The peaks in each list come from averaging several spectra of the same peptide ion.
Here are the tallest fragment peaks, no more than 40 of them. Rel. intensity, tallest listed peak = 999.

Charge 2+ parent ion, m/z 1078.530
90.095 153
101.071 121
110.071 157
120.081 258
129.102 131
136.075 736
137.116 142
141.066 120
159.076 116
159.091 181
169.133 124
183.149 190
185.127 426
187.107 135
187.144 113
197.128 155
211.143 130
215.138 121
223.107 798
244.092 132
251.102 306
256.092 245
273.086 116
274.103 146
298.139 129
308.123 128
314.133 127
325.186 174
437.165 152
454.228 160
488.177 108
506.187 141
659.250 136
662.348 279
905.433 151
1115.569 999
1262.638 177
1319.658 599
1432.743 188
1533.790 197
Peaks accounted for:
imm F 120.08
imm Y 136.08
int(GT-H2O) 141.07
int(GT) 159.08
int(PI-CO) 183.15
y1 185.13
int(TL-CO) 187.14
int(TL-H2O) 197.13
int(PI) 211.14
int(TL) 215.14
a2 223.11
int(NE) 244.09
b2 251.10
int(GTD-H2O) 256.09
int(GTD) 274.10
b3 308.12
int(PIN) 325.19
int(YGTD) 437.17
int(PINE) 454.23
b5-H2O 506.19
y5 662.35
y7 905.43
y9 1115.57
y10 1262.64
y11 1319.66
y12 1432.74
y13 1533.79
Best hit: SYGTDVTLGFPINEYNSLR[Label:13C(6)15N(4)] (99%)
Elemental formula: C90[13C]6H144N20[15N]4O32; Theoretical neutral mass: 2155.0461 Da; Explained intensity: 81%; Source protein: Outer membrane protein assembly factor BamA (bamA, P0A940); Location: 508-526; Organism: Escherichia coli; Residues the ladder does not order: S1-Y2, T4-V6, P11-I12, N13-E14, Y15-L18

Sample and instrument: The origin of the sample is Escherichia coli. For these spectra the fragmentation method was HCD.